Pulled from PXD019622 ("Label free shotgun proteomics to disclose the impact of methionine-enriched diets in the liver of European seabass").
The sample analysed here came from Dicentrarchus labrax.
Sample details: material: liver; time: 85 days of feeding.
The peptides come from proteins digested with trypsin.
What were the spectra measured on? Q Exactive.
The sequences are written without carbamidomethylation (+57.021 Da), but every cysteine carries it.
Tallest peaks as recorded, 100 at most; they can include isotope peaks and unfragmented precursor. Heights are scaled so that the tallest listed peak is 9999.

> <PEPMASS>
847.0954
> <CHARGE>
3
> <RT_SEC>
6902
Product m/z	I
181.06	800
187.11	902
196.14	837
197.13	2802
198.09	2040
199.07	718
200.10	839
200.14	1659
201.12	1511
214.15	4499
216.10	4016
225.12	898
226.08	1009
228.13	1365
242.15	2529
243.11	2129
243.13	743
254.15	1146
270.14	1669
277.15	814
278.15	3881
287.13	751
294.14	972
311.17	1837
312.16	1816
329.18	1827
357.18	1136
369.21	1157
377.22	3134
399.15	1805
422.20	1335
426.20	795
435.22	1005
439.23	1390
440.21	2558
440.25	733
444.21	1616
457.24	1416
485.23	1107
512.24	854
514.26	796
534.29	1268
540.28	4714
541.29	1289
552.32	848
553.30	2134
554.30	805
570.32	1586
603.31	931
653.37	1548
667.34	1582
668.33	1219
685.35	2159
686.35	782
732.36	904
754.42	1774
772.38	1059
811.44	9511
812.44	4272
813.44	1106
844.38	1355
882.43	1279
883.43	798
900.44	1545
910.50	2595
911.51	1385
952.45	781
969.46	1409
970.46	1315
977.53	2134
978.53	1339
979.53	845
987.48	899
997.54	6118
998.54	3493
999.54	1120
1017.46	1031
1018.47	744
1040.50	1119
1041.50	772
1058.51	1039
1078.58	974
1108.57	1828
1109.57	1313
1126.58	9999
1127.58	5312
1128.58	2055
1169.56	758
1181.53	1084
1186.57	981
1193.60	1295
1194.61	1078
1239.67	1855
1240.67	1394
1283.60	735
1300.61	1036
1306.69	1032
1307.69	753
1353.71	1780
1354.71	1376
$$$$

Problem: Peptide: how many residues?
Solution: Peptide length = 23 residues.

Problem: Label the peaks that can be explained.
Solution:
ion	m/z
int SV	187.11
int SQ-18	198.09
int AQ	200.10
int NI-28	200.14
int IS	201.12
a2	214.15
int SQ	216.10
b2-17	225.12
int NI	228.13
b2	242.15
int QN	243.11
int IE	243.13
int LY	277.15
y2	278.15
int QSA	287.13
b3-18	311.17
b3-17	312.16
b3	329.18
int QLD	357.18
y3	377.22
int GTLY	435.22
b4-18	439.23
b4-17	440.21
int SQLD	444.21
b4	457.24
int QNIE	485.23
y4	540.28
y4 iso1	541.29
b5-18	552.32
b5-17	553.30
b5-17 iso1	554.30
b5	570.32
y5	653.37
b6-18	667.34
b6-17	668.33
b6	685.35
b6 iso1	686.35
y6	754.42
b7	772.38
y7	811.44
y7 iso1	812.44
y7 iso2	813.44
b8-18	882.43
b8-18 iso1	883.43
b8	900.44
y8	910.50
y8 iso1	911.51
b9-18	969.46
b9-18 iso1	970.46
b9	987.48
y9	997.54
y9 iso1	998.54
y9 iso2	999.54
b10-18	1040.50
b10-18 iso1	1041.50
b10	1058.51
y10-18	1108.57
y10-18 iso1	1109.57
y10	1126.58
y10 iso1	1127.58
y10 iso2	1128.58
b11	1186.57
y11	1239.67
y11 iso1	1240.67
b12	1300.61
y12	1353.71
y12 iso1	1354.71

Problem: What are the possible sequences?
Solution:
* QISQLDSQSAQNIESVGTLYVMK [99%]

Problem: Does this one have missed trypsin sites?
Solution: The peptide contains none.

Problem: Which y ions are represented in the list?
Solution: y2, y3, y4, y5, y6, y7, y8, y9, y10, y11 and y12.

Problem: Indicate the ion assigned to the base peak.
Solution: Identity of m/z 1126.58: y10 - the last 10 residues (ESVGTLYVMK), charge 1+.

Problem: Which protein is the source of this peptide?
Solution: Fibrinogen C-terminal domain-containing protein (fga, A0A8C4DM08), residues 197 to 219.